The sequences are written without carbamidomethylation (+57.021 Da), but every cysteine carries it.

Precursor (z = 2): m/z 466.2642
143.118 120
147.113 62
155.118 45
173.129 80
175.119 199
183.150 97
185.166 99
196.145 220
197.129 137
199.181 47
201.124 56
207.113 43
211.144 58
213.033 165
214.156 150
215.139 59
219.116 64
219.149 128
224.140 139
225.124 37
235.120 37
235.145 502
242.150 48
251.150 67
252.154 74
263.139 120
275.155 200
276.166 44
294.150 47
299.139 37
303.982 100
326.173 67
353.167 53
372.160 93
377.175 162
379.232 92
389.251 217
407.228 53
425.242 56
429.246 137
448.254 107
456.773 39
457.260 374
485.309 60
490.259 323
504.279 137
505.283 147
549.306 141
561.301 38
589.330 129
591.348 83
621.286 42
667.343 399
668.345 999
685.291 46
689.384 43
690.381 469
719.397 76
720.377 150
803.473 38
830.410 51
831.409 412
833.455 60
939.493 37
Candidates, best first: {"QLTVLSDR": 0.99}
Modifications: none; Calculated mass: 930.5134 Da; Intensity explained: 25%; Cleavages seen: 6 of 7; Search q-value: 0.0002; Neutral mass: 930.514 Da; Order not fixed by the main ion series: S6-D7
Matched peaks:
175.119	y1
214.156	a2
224.140	b2-18
225.124	b2-17
242.150	b2
326.173	b3-17
377.175	y3
425.242	b4-17
457.260	p-18^2
490.259	y4
589.330	y5
690.381	y6
803.473	y7

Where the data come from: The sample was taken from Bos taurus. Experimental condition: material: hypothalamic arcuate nucleus. Digested with trypsin. Data were collected with HCD fragmentation on Q Exactive HF.